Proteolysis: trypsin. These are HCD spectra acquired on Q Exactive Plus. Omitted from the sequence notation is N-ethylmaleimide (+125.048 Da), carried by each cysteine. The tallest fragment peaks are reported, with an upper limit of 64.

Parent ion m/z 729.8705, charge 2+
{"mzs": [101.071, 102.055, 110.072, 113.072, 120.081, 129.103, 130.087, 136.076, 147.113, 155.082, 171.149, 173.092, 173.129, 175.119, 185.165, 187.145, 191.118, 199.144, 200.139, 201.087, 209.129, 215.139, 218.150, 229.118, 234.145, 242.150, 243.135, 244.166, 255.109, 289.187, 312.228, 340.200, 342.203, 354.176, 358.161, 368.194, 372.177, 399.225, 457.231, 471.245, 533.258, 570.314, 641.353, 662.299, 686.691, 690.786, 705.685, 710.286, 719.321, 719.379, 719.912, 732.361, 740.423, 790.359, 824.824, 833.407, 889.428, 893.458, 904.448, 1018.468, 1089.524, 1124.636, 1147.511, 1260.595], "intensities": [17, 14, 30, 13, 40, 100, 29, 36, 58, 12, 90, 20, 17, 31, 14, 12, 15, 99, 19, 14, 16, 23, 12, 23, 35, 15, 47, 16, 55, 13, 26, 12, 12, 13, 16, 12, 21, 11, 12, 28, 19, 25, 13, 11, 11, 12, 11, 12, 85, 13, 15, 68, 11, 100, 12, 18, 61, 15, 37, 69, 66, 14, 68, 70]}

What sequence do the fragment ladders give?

Precursor record: m/z 729.8705 | charge 2+ | neutral mass 1457.726 Da.

y-ion series, C-terminus onward, starting at 19.018 (water plus a proton):
y1 147.113: +128.095 = K
y2 218.150: +71.037 = A
y3 289.187: +71.037 = A
y5 533.258: +244.071 = possibly D + E, or M(+15.99) + P
y6 662.299: +129.041 = E
y7 719.321: +57.022 = G
y8 790.359: +71.038 = A
y9 889.428: +99.069 = V
y10 1018.468: +129.040 = E
y11 1147.511: +129.043 = E
y12 1260.595: +113.084 = L/I
MH+ minus the last y ion: 198.14 = a mass that would fit V + V

b series, read from the N-terminus, starting from a proton (1.007):
b2 199.144: +198.137 = a mass that would fit V + V
b3 312.228: +113.084 = L/I
b5 570.314: +258.086 = a mass that would fit E + E
b7 740.423: +170.109 = possibly A + V, or G + L/I

Putting the steps together: <gap 198.137>LEEVAGE<gap 244.071>AAK. This is not a full sequence. L stands for leucine or isoleucine, which have the same mass.

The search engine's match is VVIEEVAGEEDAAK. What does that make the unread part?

198.137 = VV (calculated 198.137)
244.071 = ED (calculated 244.070)
Whole peptide: calculated 1457.725 Da, measured 1457.726.

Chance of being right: 0.99
Annotated peaks: 790.359 -> y8, 129.103 -> y1-H2O, 199.144 -> b2, 171.149 -> a2, 719.321 -> y7, 1260.595 -> y12, 1018.468 -> y10, 1147.511 -> y11, 889.428 -> y9, 147.113 -> y1, 243.135 -> int(IE), 130.087 -> y1-NH3, 471.245 -> int(VIEE), 312.228 -> b3, 570.314 -> b5, 229.118 -> int(EV), 215.139 -> int(IE-CO), 372.177 -> int(IEE), 200.139 -> y2-H2O, 533.258 -> y5, 358.161 -> int(EEV), 102.055 -> Imm-E, 289.187 -> y3, 342.203 -> int(VIE), 218.150 -> y2, 740.423 -> b7, 662.299 -> y6